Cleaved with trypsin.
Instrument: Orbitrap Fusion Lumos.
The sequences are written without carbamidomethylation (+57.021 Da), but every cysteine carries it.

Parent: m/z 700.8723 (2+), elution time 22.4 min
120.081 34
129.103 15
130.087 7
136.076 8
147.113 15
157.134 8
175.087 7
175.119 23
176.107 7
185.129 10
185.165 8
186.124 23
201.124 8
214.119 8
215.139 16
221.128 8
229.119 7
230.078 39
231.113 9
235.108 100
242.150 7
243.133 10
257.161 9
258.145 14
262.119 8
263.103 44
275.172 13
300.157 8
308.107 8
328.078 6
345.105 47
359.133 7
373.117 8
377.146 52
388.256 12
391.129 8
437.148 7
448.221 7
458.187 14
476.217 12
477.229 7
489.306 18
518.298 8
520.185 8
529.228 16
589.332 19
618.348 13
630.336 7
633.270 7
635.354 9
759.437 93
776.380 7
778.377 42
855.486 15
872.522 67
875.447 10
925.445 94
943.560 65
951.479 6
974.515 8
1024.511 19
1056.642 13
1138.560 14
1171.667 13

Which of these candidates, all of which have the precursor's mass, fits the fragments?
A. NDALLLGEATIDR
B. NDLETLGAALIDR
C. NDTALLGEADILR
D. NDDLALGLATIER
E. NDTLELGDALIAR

D, which is NDDLALGLATIER. In terms of matched b and y ions, the counts are 3 for A, 3 for B, 3 for C, 12 for D and 3 for E.

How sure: secure
Ion assignments:
175.119 → y1+
230.078 → b2+
242.150 → int ALG
300.157 → int DLA
328.078 → b3-NH3+
345.105 → b3+
458.187 → b4+
518.298 → y4+
529.228 → b5+
589.332 → y5+
759.437 → y7+
872.522 → y8+
943.560 → y9+
1056.642 → y10+
1171.667 → y11+